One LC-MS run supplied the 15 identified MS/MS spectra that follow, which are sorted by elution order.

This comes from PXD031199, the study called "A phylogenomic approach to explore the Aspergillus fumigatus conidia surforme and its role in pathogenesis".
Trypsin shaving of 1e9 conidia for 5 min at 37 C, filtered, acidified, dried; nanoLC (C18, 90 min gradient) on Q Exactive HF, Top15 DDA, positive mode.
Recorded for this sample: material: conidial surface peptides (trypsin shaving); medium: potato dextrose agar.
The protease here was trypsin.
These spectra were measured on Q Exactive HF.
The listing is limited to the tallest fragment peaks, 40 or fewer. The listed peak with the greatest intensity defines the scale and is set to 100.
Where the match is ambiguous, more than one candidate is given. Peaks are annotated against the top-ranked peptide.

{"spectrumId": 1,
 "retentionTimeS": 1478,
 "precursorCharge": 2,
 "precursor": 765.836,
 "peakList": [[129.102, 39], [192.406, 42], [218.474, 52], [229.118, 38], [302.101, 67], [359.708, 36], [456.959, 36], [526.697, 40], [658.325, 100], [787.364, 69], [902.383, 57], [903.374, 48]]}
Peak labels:
- 658.325: y6
- 787.364: y7
- 902.383: y8
- 229.118: b2
- 302.101: int. DGE
Assignment: LDGEDVDEGPSNQR (90%)
Theoretical neutral mass: 1529.6594 Da

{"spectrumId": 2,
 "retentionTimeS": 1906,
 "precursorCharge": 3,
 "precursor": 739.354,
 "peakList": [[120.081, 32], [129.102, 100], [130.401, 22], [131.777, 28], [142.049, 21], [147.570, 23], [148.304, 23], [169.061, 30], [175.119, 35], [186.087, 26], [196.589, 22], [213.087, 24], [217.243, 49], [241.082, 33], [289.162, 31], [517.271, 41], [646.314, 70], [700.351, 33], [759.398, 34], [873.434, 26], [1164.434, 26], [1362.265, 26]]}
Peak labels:
- 175.119: y1
- 289.162: y2
- 517.271: y4
- 646.314: y5
- 759.398: y6
- 873.434: y7
- 700.351: b7
- 120.081: b2-H2O++
Assignment: KQATEAAEGQEEANLEVENR (90%)
Theoretical neutral mass: 2215.0353 Da

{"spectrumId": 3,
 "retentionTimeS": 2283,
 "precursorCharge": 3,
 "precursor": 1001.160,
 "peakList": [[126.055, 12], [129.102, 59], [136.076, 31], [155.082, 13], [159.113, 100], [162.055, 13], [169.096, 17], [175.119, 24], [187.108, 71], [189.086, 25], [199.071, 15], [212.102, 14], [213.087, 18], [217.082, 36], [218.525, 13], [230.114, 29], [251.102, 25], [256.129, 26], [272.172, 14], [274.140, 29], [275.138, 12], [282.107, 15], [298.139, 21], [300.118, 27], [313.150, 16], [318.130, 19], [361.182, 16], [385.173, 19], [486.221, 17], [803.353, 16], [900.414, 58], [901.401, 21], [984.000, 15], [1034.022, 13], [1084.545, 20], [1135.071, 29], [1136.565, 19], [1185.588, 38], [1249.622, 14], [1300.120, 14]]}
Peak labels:
- 175.119: y1
- 272.172: y2
- 1034.022: y19++
- 1084.545: y20++
- 1135.071: y21++
- 1185.588: y22++
- 1249.622: y23++
- 187.108: b2
- 274.140: b3
- 169.096: b2-H2O
- 256.129: b3-H2O
- 385.173: b4-H2O
- 486.221: b5-H2O
- 159.113: a2
- 189.086: int. TS
- 199.071: int. SE-H2O
- 212.102: int. TQ-H2O
- 217.082: int. SE
- 230.114: int. TQ
- 300.118: int. SET-H2O
- 313.150: int. QSP
- 318.130: int. SET
Assignment: SVSETQTTTTSTEVQESVQSPAPRPTPR (90%)
Theoretical neutral mass: 3000.4636 Da

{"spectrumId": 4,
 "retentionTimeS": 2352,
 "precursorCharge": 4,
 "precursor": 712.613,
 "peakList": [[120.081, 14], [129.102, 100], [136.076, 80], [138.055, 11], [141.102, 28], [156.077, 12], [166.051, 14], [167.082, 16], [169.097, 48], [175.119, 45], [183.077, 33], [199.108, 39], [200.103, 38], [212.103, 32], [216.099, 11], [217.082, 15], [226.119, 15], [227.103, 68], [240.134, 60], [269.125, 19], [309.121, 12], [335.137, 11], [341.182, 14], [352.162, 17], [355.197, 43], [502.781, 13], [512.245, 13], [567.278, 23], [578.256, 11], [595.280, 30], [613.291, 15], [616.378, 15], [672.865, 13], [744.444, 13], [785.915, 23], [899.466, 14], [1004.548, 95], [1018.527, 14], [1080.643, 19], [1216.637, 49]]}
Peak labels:
- 175.119: y1
- 616.378: y5
- 744.444: y6
- 1004.548: y8
- 502.781: y8++
- 1216.637: y10
- 672.865: y11++
- 785.915: y13++
- 1018.527: y18++
- 200.103: b2
- 183.077: b2-NH3
- 240.134: int. PAA
- 269.125: int. PNG
- 341.182: int. KPD
- 355.197: int. PEK
- 512.245: int. PNGTAA
- 567.278: int. PEKPD
- 136.076: Imm-Y
Assignment: AQPNGTAATPAAPEPEKPDPYQAKLER (90%)
Theoretical neutral mass: 2846.4199 Da

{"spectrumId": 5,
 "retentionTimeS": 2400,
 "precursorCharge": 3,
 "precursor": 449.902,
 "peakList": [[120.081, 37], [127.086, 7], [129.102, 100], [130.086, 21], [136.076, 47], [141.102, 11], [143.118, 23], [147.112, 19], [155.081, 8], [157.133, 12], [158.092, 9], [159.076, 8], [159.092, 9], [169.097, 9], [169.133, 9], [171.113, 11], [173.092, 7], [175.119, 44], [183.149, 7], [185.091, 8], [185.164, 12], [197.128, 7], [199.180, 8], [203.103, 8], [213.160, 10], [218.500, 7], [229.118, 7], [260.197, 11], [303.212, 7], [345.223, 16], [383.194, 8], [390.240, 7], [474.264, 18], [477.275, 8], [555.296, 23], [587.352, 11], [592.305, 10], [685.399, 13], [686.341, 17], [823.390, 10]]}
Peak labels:
- 175.119: y1
- 345.223: y3
- 474.264: y4
- 587.352: y5
- 158.092: y1-NH3
Assignment: KIEQDM(ox)IELGR (90%)
Theoretical neutral mass: 1346.6864 Da

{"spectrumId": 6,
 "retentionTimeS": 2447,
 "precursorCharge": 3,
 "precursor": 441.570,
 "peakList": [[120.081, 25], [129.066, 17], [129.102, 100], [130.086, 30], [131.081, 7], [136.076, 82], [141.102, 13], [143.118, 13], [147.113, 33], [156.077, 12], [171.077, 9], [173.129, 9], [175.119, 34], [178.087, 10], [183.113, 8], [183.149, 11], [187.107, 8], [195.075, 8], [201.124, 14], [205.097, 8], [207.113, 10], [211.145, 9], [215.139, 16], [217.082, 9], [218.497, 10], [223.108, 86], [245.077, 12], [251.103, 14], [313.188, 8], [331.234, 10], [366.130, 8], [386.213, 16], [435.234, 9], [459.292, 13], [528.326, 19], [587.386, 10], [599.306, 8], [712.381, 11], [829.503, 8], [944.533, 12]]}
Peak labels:
- 147.113: y1
- 331.234: y3
- 459.292: y4
- 587.386: y5
- 829.503: y7
- 944.533: y8
- 129.066: b2
- 129.102: y1-H2O
- 130.086: y1-NH3
- 313.188: int. QAI
- 366.130: int. SYD
- 136.076: Imm-Y
Assignment: GASYDEIKQAIK (99%)
Theoretical neutral mass: 1321.6878 Da

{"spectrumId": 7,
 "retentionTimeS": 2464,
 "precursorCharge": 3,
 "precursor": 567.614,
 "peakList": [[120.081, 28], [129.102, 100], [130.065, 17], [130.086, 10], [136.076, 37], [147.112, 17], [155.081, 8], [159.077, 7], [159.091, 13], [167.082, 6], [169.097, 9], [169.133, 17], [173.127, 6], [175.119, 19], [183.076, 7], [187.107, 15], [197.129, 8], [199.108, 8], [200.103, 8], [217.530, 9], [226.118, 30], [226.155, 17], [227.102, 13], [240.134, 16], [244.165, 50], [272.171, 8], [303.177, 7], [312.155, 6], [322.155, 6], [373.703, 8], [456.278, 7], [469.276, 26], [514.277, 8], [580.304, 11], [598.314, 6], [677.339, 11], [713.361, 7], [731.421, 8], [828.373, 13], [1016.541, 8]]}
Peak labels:
- 147.112: y1
- 244.165: y2
- 469.276: y4
- 598.314: y5
- 828.373: y7
- 200.103: b2
- 514.277: b4
- 677.339: b5
- 129.102: y1-H2O
- 130.086: y1-NH3
- 226.155: y2-H2O
- 580.304: y5-H2O
- 183.076: b2-NH3
- 312.155: int. PVD
- 136.076: Imm-Y
- 159.091: Imm-W
Assignment: AQKWYPVDDEPQPK (99%)
Theoretical neutral mass: 1699.8206 Da

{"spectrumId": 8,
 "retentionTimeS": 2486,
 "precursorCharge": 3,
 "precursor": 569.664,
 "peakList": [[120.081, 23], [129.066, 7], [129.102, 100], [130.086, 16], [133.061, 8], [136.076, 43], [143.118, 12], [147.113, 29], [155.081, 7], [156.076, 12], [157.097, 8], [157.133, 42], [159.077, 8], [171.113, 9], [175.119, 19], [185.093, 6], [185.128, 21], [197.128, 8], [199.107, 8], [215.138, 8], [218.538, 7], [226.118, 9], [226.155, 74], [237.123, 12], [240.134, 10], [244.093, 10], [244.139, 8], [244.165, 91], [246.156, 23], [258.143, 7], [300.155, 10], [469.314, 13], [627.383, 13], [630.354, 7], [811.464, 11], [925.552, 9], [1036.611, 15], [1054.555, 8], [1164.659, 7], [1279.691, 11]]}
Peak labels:
- 147.113: y1
- 244.165: y2
- 469.314: y4
- 185.128: b2
- 300.155: b3
- 129.102: y1-H2O
- 130.086: y1-NH3
- 226.155: y2-H2O
- 157.133: a2
Assignment: LADQPERLTTLPKPK (90%)
Theoretical neutral mass: 1705.9727 Da

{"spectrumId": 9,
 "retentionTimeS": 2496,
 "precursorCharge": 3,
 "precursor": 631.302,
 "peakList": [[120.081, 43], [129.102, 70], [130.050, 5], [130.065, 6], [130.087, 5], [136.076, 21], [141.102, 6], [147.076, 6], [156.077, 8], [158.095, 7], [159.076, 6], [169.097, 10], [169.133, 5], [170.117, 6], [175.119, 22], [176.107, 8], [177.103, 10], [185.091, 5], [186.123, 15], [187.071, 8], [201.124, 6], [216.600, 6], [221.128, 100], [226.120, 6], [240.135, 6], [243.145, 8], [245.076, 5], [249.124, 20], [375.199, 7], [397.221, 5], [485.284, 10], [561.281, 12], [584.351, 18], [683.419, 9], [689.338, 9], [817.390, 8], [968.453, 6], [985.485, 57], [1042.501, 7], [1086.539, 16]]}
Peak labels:
- 175.119: y1
- 375.199: y3
- 561.281: y4
- 689.338: y5
- 817.390: y6
- 985.485: y8
- 1086.539: y9
- 249.124: b2
- 158.095: y1-NH3
- 968.453: y8-NH3
- 221.128: a2
- 141.102: int. PA-CO
- 159.076: int. AD-CO
- 169.097: int. PA
- 186.123: int. GK
- 187.071: int. AD
- 243.145: int. GGK
- 245.076: int. DE
- 120.081: Imm-F
Assignment: TFADEGGKTPAQQWAER (99%)
Theoretical neutral mass: 1890.8860 Da

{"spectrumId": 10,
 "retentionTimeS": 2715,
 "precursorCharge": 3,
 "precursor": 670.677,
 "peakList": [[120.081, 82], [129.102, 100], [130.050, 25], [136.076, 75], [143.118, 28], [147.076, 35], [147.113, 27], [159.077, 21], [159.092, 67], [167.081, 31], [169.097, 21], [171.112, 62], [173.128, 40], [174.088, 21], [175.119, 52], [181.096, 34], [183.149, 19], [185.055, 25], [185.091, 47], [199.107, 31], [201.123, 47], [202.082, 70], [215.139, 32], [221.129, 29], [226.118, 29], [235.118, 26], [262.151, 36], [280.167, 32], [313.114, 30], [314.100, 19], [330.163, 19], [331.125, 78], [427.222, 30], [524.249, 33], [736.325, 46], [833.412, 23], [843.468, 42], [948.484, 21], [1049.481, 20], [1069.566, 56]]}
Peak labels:
- 147.113: y1
- 843.468: y7
- 1069.566: y9
- 948.484: y17++
- 202.082: b2
- 331.125: b3
- 129.102: y1-H2O
- 185.055: b2-NH3
- 313.114: b3-H2O
- 314.100: b3-NH3
- 174.088: a2
- 136.076: Imm-Y
Assignment: NSEIAPSIEPEPHTVYVK (90%)
Theoretical neutral mass: 2009.0106 Da

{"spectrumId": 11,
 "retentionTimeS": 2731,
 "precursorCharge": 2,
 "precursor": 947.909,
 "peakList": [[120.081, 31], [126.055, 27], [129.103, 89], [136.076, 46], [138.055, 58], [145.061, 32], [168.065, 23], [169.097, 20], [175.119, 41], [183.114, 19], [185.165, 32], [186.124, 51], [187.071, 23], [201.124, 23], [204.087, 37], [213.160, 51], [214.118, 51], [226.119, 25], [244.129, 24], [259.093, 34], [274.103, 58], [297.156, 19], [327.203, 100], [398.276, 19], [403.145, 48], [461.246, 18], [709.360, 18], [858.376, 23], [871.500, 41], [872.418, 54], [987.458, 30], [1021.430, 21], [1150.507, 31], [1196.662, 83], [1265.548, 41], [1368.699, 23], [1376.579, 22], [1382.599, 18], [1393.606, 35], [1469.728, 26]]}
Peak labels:
- 175.119: y1
- 461.246: y4
- 709.360: y6
- 872.418: y7
- 987.458: y8
- 1150.507: y9
- 1265.548: y10
- 1393.606: y11
- 145.061: b2
- 274.103: b3
- 403.145: b4
- 1376.579: y11-NH3
- 120.081: Imm-F
- 136.076: Imm-Y
Assignment: SGEEVQDYDYTFTNAR (99%)
Theoretical neutral mass: 1893.8017 Da

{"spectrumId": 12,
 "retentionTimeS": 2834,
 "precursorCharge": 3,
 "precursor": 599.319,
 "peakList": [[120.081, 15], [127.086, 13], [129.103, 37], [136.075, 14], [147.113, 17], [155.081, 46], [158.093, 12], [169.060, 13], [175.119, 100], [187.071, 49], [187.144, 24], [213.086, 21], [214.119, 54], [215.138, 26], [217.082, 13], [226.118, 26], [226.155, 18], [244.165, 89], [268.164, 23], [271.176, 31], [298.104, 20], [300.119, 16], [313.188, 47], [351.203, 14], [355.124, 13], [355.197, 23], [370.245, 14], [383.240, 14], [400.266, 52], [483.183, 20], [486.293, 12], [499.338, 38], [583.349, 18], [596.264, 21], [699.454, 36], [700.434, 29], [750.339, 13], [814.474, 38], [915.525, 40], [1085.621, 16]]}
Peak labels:
- 175.119: y1
- 400.266: y3
- 499.338: y4
- 699.454: y6
- 814.474: y7
- 915.525: y8
- 1085.621: y10
- 383.240: y3-NH3
- 169.060: b2-NH3
- 298.104: b3-NH3
- 355.124: b4-NH3
- 483.183: b5-H2O
- 596.264: b6-H2O
- 750.339: b8-H2O
- 158.093: a2
- 268.164: int. LPG
Assignment: QGEGELPGLTDTVVPKR (90%)
Theoretical neutral mass: 1794.9476 Da

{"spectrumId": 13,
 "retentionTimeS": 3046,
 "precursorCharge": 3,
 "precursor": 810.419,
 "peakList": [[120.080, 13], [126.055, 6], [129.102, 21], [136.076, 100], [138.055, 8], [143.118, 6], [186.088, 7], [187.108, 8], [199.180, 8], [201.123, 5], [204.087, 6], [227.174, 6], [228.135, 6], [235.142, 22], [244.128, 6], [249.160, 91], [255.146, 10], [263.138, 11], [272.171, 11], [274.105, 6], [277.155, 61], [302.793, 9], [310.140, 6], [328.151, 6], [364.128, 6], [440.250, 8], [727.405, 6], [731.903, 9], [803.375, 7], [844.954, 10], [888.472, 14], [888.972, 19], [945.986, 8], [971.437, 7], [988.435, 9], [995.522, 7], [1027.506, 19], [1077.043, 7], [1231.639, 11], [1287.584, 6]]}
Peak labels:
- 272.171: y2
- 995.522: y9
- 731.903: y13++
- 844.954: y15++
- 888.472: y16++
- 945.986: y17++
- 1027.506: y18++
- 1077.043: y19++
- 277.155: b2
- 255.146: y2-NH3
- 1231.639: y11-NH3
- 249.160: a2
- 201.123: int. IS
- 235.142: int. YV-CO
- 263.138: int. YV
- 310.140: int. PET-H2O
- 328.151: int. PET
- 136.076: Imm-Y
- 888.972: y16++ isotope
Assignment: LYVYDSPETIPRPISNPSQPR (90%)
Theoretical neutral mass: 2428.2387 Da

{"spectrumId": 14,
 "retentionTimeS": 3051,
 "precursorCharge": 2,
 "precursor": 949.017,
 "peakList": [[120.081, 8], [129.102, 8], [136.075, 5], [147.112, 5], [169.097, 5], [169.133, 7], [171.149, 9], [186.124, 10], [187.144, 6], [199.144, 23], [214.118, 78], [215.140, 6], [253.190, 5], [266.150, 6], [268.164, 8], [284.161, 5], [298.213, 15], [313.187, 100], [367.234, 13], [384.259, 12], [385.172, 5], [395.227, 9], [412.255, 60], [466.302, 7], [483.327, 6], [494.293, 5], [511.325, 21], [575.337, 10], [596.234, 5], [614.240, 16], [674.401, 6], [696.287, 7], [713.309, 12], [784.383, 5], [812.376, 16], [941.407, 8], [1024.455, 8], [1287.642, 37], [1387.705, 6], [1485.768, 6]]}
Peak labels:
- 147.112: y1
- 575.337: y5
- 674.401: y6
- 1287.642: y12
- 1485.768: y14
- 214.118: b2
- 313.187: b3
- 412.255: b4
- 511.325: b5
- 129.102: y1-H2O
- 395.227: b4-NH3
- 494.293: b5-NH3
- 186.124: a2
- 384.259: a4
- 483.327: a5
- 171.149: int. VV-CO
- 199.144: int. VV
- 298.213: int. VVV
- 385.172: int. PGTE
- 614.240: int. PGTEND
Assignment: VNVVVVPGTENDVVETVK (90%)
Theoretical neutral mass: 1896.0204 Da

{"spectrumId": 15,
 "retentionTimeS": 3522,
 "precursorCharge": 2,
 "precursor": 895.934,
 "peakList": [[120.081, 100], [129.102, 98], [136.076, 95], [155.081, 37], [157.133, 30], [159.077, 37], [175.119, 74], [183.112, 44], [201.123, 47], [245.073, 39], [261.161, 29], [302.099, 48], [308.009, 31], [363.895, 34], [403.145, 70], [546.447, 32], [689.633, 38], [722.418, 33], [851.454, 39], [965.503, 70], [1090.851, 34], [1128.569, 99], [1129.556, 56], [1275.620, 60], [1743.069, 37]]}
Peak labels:
- 175.119: y1
- 722.418: y6
- 851.454: y7
- 965.503: y8
- 1128.569: y9
- 1275.620: y10
- 159.077: b2
- 403.145: b4
- 183.112: int. TV-H2O
- 201.123: int. TV
- 261.161: int. LF
- 302.099: int. GED
- 120.081: Imm-F
- 136.076: Imm-Y
Assignment: TGEDLFYNESTVFIR (99%)
Theoretical neutral mass: 1789.8523 Da